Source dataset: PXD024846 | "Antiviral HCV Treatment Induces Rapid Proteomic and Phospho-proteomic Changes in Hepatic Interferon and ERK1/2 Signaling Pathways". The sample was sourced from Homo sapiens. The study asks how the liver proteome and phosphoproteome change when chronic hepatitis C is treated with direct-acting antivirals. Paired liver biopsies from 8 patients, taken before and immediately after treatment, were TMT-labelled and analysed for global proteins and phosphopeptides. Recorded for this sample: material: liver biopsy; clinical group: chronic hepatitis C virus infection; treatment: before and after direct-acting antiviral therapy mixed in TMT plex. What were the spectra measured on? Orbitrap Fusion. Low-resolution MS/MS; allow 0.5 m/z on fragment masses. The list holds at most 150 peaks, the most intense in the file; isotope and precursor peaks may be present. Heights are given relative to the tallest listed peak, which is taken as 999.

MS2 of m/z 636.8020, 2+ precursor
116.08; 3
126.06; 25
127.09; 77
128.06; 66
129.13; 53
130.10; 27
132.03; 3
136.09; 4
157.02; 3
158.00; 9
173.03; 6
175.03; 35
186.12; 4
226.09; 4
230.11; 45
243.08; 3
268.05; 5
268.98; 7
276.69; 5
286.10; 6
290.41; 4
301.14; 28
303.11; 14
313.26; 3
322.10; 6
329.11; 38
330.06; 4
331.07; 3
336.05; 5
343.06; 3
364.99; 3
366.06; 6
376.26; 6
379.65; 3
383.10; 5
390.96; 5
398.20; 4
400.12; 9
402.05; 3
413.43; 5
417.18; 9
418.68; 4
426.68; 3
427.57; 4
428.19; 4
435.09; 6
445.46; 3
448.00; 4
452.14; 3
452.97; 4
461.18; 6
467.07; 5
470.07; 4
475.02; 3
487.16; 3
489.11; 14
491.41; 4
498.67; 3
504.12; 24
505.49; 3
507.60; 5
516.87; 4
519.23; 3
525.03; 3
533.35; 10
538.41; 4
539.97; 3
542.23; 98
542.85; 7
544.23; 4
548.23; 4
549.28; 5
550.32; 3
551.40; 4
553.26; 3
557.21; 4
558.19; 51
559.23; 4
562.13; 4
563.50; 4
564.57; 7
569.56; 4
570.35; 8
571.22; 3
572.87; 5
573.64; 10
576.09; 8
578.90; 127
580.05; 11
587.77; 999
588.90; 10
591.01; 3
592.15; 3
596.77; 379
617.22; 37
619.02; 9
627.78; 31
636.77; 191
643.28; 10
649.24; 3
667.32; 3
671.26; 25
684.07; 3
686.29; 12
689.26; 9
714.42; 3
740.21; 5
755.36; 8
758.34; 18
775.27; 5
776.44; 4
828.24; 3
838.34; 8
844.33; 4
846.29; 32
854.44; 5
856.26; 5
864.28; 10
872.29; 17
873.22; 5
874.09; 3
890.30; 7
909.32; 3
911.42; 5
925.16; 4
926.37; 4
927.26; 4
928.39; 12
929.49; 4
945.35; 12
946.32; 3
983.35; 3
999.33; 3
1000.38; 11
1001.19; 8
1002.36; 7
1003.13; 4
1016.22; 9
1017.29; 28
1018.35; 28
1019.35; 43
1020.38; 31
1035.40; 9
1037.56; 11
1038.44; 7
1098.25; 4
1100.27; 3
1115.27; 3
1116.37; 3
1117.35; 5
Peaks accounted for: 175.03 -> y1 +R; 504.12 -> y4 +SNQ; 617.22 -> y5 +L; 329.11 -> b1 +[+229.1629]-V; 846.29 -> y7-H3PO4; 558.19 -> b3-H3PO4; 671.26 -> b4-H3PO4; 301.14 -> a1; 587.77 -> precursor-H3PO4++; 627.78 -> precursor-H2O++; 559.23 -> b3-H3PO4 isotope
Leading candidate: [+229.1629]-VC[+57.0215]S[+79.9663]LSNQR (99%)
Error: -0.1 ppm; Matched intensity: 41%; Backbone bonds with an ion: 4 of 7; Neutral mass: 1271.589 Da